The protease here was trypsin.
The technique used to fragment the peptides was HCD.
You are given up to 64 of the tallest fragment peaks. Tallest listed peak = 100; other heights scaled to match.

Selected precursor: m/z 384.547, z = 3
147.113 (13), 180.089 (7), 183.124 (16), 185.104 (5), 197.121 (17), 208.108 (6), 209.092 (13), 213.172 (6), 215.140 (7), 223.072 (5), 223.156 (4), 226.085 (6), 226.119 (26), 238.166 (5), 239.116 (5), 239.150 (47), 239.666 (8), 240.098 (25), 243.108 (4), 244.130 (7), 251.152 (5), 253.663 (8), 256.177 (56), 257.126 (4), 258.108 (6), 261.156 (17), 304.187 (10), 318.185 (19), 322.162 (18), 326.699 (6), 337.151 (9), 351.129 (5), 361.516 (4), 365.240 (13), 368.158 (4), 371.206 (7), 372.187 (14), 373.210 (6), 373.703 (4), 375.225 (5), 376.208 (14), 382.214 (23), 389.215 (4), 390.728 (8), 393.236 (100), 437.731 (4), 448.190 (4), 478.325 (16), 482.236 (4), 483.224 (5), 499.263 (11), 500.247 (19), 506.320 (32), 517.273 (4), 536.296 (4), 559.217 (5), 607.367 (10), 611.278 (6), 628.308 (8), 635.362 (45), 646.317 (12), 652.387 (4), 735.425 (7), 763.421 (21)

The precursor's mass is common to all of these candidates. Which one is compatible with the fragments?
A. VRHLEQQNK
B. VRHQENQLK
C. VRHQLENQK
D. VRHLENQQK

Selected: A, VRHLEQQNK.

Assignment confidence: high
Assigned peaks: b3 = 393.24, b2 = 256.18, b2-NH3 = 239.15, b5 = 635.36, b4 = 506.32, int EQ-H2O = 240.10, b6(2+) = 382.21, b6 = 763.42, y4-NH3 = 500.25, b5(2+) = 318.19, b3(2+) = 197.12, y2 = 261.16, a4 = 478.33, y3-NH3 = 372.19, b3-NH3 = 376.21, a3 = 365.24, y1 = 147.11, y5 = 646.32, y4-H2O = 499.26, a5 = 607.37, b4(2+) = 253.66, y5-H2O = 628.31, y2-NH3 = 244.13, a6 = 735.43, y3-H2O = 371.21, b6-H2O(2+) = 373.21, int EQ = 258.11, int HL = 251.15, b2-H2O = 238.17, b3-H2O = 375.23, y4 = 517.27, b6-NH3(2+) = 373.70, int HL-CO = 223.16, int RHLE = 536.30, int QQ = 257.13, int QN = 243.11, y3 = 389.22, b7-NH3(2+) = 437.73